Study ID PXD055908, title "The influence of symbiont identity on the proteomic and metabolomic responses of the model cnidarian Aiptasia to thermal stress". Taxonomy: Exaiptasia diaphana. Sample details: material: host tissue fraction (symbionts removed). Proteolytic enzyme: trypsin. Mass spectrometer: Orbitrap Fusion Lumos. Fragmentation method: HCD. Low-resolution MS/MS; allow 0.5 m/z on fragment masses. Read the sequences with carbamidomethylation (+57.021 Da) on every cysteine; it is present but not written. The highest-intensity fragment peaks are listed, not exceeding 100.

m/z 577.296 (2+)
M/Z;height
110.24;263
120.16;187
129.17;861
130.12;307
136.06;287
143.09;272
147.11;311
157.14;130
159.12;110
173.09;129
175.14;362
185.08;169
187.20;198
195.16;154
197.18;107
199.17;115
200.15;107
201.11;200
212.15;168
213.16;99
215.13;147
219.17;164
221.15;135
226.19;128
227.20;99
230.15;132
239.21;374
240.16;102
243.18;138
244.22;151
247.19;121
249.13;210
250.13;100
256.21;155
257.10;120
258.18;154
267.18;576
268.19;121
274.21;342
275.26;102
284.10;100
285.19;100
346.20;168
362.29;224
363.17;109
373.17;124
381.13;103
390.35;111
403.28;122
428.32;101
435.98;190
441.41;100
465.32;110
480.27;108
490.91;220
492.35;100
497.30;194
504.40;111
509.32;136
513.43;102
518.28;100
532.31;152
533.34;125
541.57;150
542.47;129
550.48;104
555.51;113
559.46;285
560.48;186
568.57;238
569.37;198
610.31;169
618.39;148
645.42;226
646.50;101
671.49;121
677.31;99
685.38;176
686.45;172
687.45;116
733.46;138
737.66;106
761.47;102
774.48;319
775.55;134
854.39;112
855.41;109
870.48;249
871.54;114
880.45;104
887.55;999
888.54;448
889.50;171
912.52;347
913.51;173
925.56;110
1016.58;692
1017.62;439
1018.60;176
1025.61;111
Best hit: HELELEEVR, near certain, 99%
PTMs: none | Molecular formula: C49H80N14O18 | Monoisotopic mass: 1152.5775 Da | Explained intensity: 37% | Backbone bonds with an ion: 8 of 8 | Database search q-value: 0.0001 | From protein: Coactosin-like protein (A0A913WRA1) | Position in protein: 118-126 | Organism: Exaiptasia diaphana | Order not shown by the fragments: none
Labelled peaks: y1-H2O = 157.14 | y1 = 175.14 | a2 = 239.21 | b2-H2O = 249.13 | y2-H2O = 256.21 | b2 = 267.18 | y2 = 274.21 | b3-H2O = 362.29 | y3 = 403.28 | b4 = 509.32 | y4 = 532.31 | precursor-H2O++ = 568.57 | y5 = 645.42 | y5 isotope = 646.50 | b6-H2O = 733.46 | y6 = 774.48 | y6 isotope = 775.55 | y7-NH3 = 870.48 | y7-NH3 isotope = 871.54 | b7 = 880.45 | y7 = 887.55 | y7 isotope = 888.54 | y8 = 1016.58 | y8 isotope = 1017.62